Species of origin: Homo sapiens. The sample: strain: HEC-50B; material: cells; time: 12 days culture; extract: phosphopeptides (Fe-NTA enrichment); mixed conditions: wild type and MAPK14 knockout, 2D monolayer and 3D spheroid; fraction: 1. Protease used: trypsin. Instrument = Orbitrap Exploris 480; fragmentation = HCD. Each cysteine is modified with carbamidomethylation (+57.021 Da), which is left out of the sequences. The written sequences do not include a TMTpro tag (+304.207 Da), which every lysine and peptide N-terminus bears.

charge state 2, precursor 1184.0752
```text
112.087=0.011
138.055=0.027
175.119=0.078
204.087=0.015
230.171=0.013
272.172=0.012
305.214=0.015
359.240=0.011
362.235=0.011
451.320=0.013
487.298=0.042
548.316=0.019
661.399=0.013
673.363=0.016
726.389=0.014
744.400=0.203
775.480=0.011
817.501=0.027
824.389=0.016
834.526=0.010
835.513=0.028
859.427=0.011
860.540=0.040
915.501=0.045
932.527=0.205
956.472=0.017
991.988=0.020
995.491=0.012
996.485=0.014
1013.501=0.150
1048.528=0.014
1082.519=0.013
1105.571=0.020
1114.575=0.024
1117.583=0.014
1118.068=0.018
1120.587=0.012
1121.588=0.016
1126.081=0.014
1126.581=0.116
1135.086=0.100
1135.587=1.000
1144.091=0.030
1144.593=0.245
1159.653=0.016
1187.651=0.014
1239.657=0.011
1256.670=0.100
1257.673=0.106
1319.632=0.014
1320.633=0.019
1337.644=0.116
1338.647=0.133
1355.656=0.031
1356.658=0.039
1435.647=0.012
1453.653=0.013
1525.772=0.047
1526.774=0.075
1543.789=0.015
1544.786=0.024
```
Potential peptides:
* GWLRDPSAS[Phospho]PGDAGEQAIR - 0.99
Modified residues: phosphorylation on S9; Precursor mass error: +0.7 ppm; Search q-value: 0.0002; Neutral mass: 2366.136 Da; Residues the ladder does not order: P6-A8, P10-G11, G14-E15, A17-I18
Fragment matches: imm R-NH3 = 112.087, y1 = 175.119, tag ion = 305.214, y3 = 359.240, b1 = 362.235, y4 = 487.298, b2 = 548.316, b3 = 661.399, y6 = 673.363, y7-H2O = 726.389, y7 = 744.400, b4 = 817.501, y8 = 859.427, b5-NH3 = 915.501, b5 = 932.527, y10-H2O = 995.491, y10 = 1013.501, y11-H3PO4 = 1082.519, precursor-H3PO4++ = 1135.086, a8 = 1159.653, b8 = 1187.651, b9-H3PO4 = 1256.670, b9-H3PO4 M+1 = 1257.673, b12-H3PO4 = 1525.772, b12-H3PO4 M+1 = 1526.774